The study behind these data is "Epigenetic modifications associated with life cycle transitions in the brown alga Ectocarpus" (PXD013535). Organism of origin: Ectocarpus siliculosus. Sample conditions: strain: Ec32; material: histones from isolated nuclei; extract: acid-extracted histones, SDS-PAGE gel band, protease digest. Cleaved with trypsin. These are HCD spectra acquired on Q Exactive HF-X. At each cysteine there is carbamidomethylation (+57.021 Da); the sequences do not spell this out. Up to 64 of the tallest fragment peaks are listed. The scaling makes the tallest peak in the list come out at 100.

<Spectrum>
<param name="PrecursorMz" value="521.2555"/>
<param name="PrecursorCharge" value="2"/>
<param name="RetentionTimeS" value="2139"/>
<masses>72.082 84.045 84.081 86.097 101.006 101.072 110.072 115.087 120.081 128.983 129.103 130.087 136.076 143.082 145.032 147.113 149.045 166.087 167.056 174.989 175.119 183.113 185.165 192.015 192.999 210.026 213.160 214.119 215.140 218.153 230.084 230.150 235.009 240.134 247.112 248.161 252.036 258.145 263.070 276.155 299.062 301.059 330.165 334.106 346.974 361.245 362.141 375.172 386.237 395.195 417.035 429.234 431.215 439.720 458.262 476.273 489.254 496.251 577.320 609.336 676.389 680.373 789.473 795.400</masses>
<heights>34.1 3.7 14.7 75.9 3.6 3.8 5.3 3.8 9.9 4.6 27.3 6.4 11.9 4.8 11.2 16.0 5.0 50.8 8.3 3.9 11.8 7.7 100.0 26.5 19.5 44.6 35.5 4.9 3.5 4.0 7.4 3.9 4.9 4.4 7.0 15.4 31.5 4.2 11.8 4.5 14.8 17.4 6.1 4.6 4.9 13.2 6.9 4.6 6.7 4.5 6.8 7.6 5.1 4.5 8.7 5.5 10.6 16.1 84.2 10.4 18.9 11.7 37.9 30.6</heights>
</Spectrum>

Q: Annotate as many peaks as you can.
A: y1 = 175.119, y4 = 496.251, y5 = 609.336, y6 = 680.373, y7 = 795.400, b2 = 247.112, b3 = 362.141, b2-CH4SO = 183.113, p-CH4SO²⁺ = 489.254, int(M(ox)DA) = 334.106, imm(V) = 72.082, imm(L/I) = 86.097, imm(Y) = 136.076

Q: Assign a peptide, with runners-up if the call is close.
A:
- VM(ox)DAITGYR	firm, 99%

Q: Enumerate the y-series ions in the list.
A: y1, y4, y5, y6 and y7.

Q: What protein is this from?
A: Mannitol 1-phosphate dehydrogenase (MPDH1, D7FMJ8), residues 73 to 81.

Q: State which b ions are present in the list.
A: b2 and b3.